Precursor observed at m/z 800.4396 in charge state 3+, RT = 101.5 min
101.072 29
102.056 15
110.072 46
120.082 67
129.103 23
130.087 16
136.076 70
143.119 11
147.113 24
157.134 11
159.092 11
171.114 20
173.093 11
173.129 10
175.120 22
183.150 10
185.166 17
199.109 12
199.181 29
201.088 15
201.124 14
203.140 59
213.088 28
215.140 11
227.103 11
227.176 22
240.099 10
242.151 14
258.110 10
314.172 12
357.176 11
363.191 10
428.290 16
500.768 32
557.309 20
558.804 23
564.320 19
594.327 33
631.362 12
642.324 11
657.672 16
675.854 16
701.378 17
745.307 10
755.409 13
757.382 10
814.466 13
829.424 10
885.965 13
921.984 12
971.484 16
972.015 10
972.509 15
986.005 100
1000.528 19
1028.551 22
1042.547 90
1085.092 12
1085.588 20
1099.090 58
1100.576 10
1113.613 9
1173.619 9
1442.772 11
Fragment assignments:
y(2) 203.140
y(10) 1173.619
b(2) 201.088
b(3) 314.172
b(5) 564.320
b(6) 701.378
b(7) 814.466
b(9) 1000.528
b(9)^2 500.768
b(10) 1113.613
b(10)^2 557.309
b(13) 1442.772
b(17)^2 986.005
b(18)^2 1042.547
b(19)^2 1099.090
a(2) 173.093
Imm-Q 101.072
Imm-E 102.056
Imm-H 110.072
Proposed peptide: AEIIHHLADLLTDQRDEILLA
Estimated probability: 99%
PTMs: none
Molecular formula: C106H175N29O34
Theoretical neutral mass: 2398.2856 Da
Matched intensity: 42%
Organism: Homo sapiens
Measured neutral mass: 2398.297 Da
Peptide ends: one end was not made by the enzyme

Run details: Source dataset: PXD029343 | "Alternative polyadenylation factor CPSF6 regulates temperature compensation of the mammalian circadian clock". Sampled organism(s): Homo sapiens. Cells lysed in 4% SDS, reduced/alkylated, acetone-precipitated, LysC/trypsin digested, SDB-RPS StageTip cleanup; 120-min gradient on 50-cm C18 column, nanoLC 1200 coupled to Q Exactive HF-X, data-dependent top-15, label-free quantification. Conditions of this sample: strain: U-2 OS; material: cells. Protein cleavage by trypsin. Precursor fragmentation: HCD.